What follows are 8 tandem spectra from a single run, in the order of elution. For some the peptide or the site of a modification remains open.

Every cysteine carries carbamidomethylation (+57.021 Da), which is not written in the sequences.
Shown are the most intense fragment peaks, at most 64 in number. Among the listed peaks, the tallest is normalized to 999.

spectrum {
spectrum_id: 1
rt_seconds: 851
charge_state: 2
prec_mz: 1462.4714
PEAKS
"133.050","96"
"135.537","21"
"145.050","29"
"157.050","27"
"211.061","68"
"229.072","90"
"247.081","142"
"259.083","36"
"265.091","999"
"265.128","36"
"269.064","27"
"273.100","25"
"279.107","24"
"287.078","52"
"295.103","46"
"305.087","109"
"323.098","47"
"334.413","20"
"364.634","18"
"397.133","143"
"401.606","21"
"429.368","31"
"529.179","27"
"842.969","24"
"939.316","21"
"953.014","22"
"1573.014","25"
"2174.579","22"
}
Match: none found

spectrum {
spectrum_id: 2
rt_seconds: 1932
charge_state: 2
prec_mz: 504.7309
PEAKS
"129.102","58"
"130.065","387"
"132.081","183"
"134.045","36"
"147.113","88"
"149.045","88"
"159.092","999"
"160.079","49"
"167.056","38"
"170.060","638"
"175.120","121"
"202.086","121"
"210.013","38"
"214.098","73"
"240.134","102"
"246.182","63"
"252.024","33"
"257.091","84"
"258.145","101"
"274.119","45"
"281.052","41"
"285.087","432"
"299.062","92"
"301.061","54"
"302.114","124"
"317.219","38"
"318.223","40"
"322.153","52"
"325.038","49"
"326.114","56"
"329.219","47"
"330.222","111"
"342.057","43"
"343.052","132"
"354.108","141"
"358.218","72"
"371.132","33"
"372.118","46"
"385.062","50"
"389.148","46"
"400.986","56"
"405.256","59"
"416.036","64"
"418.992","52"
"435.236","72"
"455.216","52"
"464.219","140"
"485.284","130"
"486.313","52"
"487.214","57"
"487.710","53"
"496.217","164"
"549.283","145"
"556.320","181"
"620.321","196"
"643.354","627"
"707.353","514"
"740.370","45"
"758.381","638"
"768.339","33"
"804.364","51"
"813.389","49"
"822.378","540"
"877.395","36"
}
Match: WDSANLM[Oxidation]R
Confidence: 0.99
Molecular formula: C42H65N13O14S
Fragment ions:
- immonium W, 159.09
- y1, 175.12
- a2, 274.12
- b2, 302.11
- y2, 322.15
- b3-H2O, 371.13
- b3, 389.15
- y3, 435.24
- y4-CH4SO, 485.28
- precursor-NH3^2+, 496.22
- y4, 549.28
- y5-CH4SO, 556.32
- y5, 620.32
- y6-CH4SO, 643.35
- y6, 707.35
- y7-CH4SO, 758.38
- y7-H2O, 804.36
- y7, 822.38

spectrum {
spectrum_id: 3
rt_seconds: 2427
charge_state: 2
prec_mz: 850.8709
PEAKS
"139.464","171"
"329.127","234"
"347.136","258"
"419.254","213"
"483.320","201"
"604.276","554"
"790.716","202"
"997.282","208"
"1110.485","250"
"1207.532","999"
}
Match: MSQFPCSGLSQSSER
Confidence: 0.60
Fragment ions:
- b3-H2O, 329.13
- b3, 347.14
- y11^2+, 604.28
- y10, 1110.49
- y11, 1207.53

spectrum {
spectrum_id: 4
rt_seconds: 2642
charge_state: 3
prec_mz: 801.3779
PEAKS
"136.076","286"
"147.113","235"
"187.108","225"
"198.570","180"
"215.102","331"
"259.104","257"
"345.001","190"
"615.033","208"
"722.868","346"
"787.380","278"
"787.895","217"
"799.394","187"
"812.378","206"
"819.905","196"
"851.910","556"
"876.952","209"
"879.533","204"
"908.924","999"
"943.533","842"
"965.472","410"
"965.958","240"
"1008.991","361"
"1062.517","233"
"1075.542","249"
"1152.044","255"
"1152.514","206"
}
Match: VDGNSLNEEGSGYHPTPIM[Oxidation]LQK
Confidence: 0.90
Molecular formula: C102H160N28O37S
Fragment ions:
- immonium Y, 136.08
- y1, 147.11
- a2, 187.11
- b2, 215.10
- int(GNS), 259.10
- y13^2+, 722.87
- y14^2+, 787.38
- y15^2+, 851.91
- y8-CH4SO, 879.53
- y16^2+, 908.92
- y8, 943.53
- y17^2+, 965.47
- y18^2+, 1008.99
- y21^2+, 1152.04

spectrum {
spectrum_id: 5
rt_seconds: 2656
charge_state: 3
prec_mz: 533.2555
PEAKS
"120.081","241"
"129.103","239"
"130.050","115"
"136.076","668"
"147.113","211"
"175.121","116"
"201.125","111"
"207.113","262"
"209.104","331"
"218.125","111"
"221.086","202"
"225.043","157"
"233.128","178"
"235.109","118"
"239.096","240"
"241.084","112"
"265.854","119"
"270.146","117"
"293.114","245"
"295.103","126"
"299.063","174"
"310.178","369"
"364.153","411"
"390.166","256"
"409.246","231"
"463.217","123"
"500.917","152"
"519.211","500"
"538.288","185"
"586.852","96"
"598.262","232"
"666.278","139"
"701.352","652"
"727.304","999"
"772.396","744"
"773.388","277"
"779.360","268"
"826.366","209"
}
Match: unassigned

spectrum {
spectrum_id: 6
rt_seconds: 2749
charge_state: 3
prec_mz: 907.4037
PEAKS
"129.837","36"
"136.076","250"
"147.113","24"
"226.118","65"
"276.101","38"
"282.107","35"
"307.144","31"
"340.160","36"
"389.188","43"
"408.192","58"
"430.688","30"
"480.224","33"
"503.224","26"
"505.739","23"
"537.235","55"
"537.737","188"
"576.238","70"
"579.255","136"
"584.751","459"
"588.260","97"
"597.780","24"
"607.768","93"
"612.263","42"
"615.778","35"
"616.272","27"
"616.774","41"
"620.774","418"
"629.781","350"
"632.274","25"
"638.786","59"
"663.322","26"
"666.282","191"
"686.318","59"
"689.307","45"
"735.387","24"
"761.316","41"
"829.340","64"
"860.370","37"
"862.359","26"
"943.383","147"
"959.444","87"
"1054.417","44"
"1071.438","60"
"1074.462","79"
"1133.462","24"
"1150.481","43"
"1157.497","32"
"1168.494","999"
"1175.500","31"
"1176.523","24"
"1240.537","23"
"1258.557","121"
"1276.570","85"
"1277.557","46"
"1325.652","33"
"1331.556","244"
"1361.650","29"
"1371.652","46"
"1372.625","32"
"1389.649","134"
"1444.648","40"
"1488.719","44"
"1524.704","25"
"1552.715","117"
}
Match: M[Oxidation]QIYHGNVDTTLYPQNYEETCK
Confidence: 0.99
Molecular formula: C117H174N30O41S2
Fragment ions:
- immonium Y, 136.08
- y1, 147.11
- int(PQ), 226.12
- b2, 276.10
- y2, 307.14
- int(PQN), 340.16
- b3, 389.19
- y3, 408.19
- b7^2+, 430.69
- b8^2+, 480.22
- int(YPQN), 503.22
- y4, 537.24
- b9^2+, 537.74
- y9-NH3^2+, 576.24
- b10-H2O^2+, 579.26
- y9^2+, 584.75
- b10^2+, 588.26
- b11-H2O^2+, 629.78
- b11^2+, 638.79
- y5, 666.28
- b12-H2O^2+, 686.32
- b5, 689.31
- y6, 829.34
- b7, 860.37
- y7, 943.38
- b8, 959.44
- y8-NH3, 1054.42
- y8, 1071.44
- b9, 1074.46
- y9-H2O, 1150.48
- b10-H2O, 1157.50
- y9, 1168.49
- b11-H2O, 1258.56
- b11, 1276.57
- b12-CH4SO, 1325.65
- y10, 1331.56
- a12, 1361.65
- b12-H2O, 1371.65
- b12-NH3, 1372.63
- b12, 1389.65
- y11, 1444.65
- b13-CH4SO, 1488.72
- b13, 1552.72

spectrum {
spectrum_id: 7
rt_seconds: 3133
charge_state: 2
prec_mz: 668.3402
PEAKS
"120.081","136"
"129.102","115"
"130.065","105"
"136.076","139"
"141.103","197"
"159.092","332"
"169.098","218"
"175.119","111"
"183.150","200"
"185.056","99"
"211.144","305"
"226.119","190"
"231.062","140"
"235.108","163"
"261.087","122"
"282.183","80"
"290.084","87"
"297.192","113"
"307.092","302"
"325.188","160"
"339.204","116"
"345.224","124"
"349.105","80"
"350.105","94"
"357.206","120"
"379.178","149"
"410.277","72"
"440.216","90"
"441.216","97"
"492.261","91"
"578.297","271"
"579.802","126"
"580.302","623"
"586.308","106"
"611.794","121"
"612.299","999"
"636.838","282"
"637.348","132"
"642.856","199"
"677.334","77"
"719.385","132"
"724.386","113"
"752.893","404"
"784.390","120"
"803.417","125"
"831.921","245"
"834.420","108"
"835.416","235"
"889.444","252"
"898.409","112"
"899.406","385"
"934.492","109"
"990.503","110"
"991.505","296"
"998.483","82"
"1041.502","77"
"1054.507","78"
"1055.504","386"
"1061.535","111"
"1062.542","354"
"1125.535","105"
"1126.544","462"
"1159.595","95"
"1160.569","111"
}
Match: LPAGVDQYLGM[Oxidation]R
Confidence: 0.90
Molecular formula: C58H94N16O18S
Fragment ions:
- immonium Y, 136.08
- y1, 175.12
- a2, 183.15
- b2, 211.14
- b3, 282.18
- b4, 339.20
- y3, 379.18
- y4, 492.26
- y11-CH4SO^2+, 579.80
- y11^2+, 611.79
- y6-CH4SO, 719.39
- y7, 898.41
- y9-CH4SO, 990.50
- y9, 1054.51
- y10-CH4SO, 1061.54
- y10, 1125.54

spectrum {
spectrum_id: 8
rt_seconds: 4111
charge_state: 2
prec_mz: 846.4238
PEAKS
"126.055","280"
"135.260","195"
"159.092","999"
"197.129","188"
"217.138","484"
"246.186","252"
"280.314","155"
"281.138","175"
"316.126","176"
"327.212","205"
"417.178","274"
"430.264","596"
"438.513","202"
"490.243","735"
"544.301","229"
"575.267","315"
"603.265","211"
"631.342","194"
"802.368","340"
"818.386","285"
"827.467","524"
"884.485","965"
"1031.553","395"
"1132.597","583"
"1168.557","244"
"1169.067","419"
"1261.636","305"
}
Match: MIWETFGPVSNPSVK
Confidence: 0.99
Molecular formula: C78H118N18O22S
Fragment ions:
- immonium W, 159.09
- int(PV), 197.13
- a2, 217.14
- y2, 246.19
- int(WET), 417.18
- y4, 430.26
- y5, 544.30
- y6, 631.34
- y8, 827.47
- y9, 884.49
- y10, 1031.55
- y11, 1132.60
- y12, 1261.64

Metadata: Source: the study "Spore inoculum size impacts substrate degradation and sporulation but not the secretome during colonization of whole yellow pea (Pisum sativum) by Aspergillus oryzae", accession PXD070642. Species in the dataset: Lathyrus oleraceus and Aspergillus oryzae RIB40. The sample: material: aqueous extract of colonized pea; time: 7 days; medium: whole yellow pea (solid-state fermentation). Digestion protease: trypsin. Acquisition was done on Orbitrap Exploris 480.